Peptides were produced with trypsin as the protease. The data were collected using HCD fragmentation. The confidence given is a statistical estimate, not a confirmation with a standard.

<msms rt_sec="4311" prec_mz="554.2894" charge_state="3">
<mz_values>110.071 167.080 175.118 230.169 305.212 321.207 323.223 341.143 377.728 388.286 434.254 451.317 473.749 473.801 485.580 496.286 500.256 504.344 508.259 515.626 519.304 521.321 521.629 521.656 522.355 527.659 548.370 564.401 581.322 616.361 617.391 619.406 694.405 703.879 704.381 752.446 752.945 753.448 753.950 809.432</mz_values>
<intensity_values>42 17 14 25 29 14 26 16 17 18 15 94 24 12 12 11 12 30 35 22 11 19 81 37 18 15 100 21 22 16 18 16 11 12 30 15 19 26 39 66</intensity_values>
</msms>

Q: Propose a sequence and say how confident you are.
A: [+304.2071]-EFIDHS[+79.9663]PK[+304.2071] (very strong)

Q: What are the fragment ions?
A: 548.370 = y2; 451.317 = y1; 521.629 = precursor-H3PO4³⁺; 809.432 = b4; 110.071 = imm H; 508.259 = b6-H3PO4²⁺; 305.212 = whole tag; 473.749 = b5²⁺; 581.322 = b2; 617.391 = y3-H3PO4; 377.728 = y4-H3PO4²⁺; 434.254 = b1; 694.405 = b3

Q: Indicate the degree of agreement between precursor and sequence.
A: theoretical_mz=554.2912; error=-3.3 ppm.

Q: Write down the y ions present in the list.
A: y1 and y2.